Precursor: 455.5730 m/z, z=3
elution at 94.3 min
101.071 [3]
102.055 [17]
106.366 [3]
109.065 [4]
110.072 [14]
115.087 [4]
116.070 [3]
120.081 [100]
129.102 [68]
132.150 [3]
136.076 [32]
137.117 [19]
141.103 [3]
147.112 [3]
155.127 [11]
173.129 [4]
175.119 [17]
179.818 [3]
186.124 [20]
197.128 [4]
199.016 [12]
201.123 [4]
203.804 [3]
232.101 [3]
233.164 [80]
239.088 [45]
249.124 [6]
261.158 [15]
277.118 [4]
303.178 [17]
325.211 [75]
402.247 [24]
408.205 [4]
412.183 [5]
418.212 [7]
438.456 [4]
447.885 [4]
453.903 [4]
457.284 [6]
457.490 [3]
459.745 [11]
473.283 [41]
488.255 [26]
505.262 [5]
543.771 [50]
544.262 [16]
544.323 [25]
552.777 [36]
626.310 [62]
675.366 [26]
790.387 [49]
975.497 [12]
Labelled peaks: imm. F 120.08; a(2) 233.16; y(11)(2+) 626.31; y(10)-H2O(2+) 543.77; y(7) 790.39; y(4) 473.28; y(10)(2+) 552.78; y(9)(2+) 488.26; y(6) 675.37; y(5) 544.32; y(3) 402.25; int(GK) 186.12; imm. E 102.06; y(2) 303.18; y(1) 175.12; y(10)-NH3(2+) 544.26; b(2) 261.16; y(9) 975.50; y(8)(2+) 459.75; int(FE-CO) 249.12; int(FE) 277.12; imm. Q 101.07
Top hit: LFEGKDMAAVQR
Probability: 99%
Modifications: none
Molecular formula: C59H97N17O18S
Error: +3.9 ppm
Protein match: Transgelin (TAGLN, Q01995)
Residues: 117-128
Protein's organism: Homo sapiens
Observed mass: 1363.697 Da
Order not fixed by the main ion series: none

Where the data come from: The material is from Homo sapiens. Sample conditions: material: prostate tissue (FFPE radical prostatectomy); extract: whole cell protein extract, SAX fractionated; method: Super-SILAC spike-in reference, Q Exactive. Fragmentation was carried out by HCD.